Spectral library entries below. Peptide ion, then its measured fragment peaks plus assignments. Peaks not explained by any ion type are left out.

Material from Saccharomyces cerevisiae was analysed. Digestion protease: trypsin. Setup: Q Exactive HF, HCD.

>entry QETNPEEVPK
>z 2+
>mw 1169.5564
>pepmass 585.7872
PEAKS
	129.102,310 y1-H2O
	130.086,56 y1-NH3
	147.113,171 y1
	226.154,570 y2-H2O
	230.113,146 a2
	240.098,97 b2-H2O
	241.081,141 b2-NH3
	244.165,999 y2
	258.108,116 b2
	341.147,75 b3-H2O
	342.131,79 b3-NH3
	343.235,135 y3
	349.689,160 y6++
	356.145,298 PEE internal
	359.158,37 b3
	454.270,39 y4-H2O
	455.213,266 PEEV internal
	456.177,33 b4-NH3
	472.278,95 y4
	576.780,364 precursor-H2O++
	583.311,40 y5-H2O
	601.323,54 y5
	680.367,40 y6-H2O
	681.282,66 b6-H2O
	698.372,714 y6
	810.326,382 b7-H2O
	812.418,89 y7
	909.394,268 b8-H2O
	913.461,226 y8
	1042.503,33 y9
Confidence: 0.99

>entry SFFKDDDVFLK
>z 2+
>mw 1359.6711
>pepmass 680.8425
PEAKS
	120.081,999 imm F
	129.102,617 y1-H2O
	130.086,224 y1-NH3
	147.113,386 y1
	207.113,563 a2
	235.108,246 b2
	260.197,167 y2
	346.088,52 DDD internal
	407.268,93 y3
	445.154,72 DDDV internal
	490.262,85 y8++
	506.333,75 y4
	563.794,80 y9++
	604.330,107 y5-NH3
	833.405,49 y7-H2O
	851.412,201 y7
	855.357,62 b7
	954.409,61 b8
	979.508,116 y8
	1126.578,105 y9
Confidence: 0.99

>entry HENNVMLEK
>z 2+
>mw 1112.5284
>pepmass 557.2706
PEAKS
	110.072,999 imm H
	129.102,467 y1-H2O
	130.086,315 y1-NH3
	147.113,481 y1
	239.113,166 a2
	249.096,91 b2-H2O
	258.145,259 y2-H2O
	267.109,274 b2
	276.154,217 y2
	297.636,65 b5++
	328.160,76 NNV internal
	363.143,67 b3-H2O
	364.124,99 b3-NH3
	389.237,133 y3
	495.191,133 b4
	520.282,132 y4
	566.265,125 a5
	594.261,436 b5
	619.345,49 y5
	708.274,53 b6-NH3
	725.301,393 b6
	810.390,71 a7
	821.363,59 b7-NH3
	838.392,204 b7
	847.437,266 y7
	950.408,55 b8-NH3
	958.460,54 y8-H2O
	967.426,122 b8
	976.474,254 y8
Confidence: 0.99

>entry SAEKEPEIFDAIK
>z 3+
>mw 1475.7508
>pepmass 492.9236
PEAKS
	120.081,634 imm F
	129.103,952 y1-H2O
	130.087,294 y1-NH3
	131.082,999 a2
	147.113,456 y1
	159.077,434 b2
	260.197,178 y2
	311.174,93 AEK-H2O internal
	329.182,111 AEK internal
	331.234,227 y3
	334.140,310 FDA internal
	369.178,187 EKE-H2O internal
	376.190,99 IFD internal
	387.187,224 EKE internal
	416.215,86 b4
	446.262,326 y4
	466.759,72 y8++
	484.241,136 EKEP internal
	527.251,284 b5-H2O
	545.260,446 b5
	586.328,89 y10-H2O++
	593.330,778 y5
	642.312,94 b6
	650.844,77 y11-H2O++
	706.413,396 y6
	771.351,396 b7
	817.446,129 y7-H2O
	835.456,88 y7
	932.509,578 y8
	1061.554,135 y9
Confidence: 0.99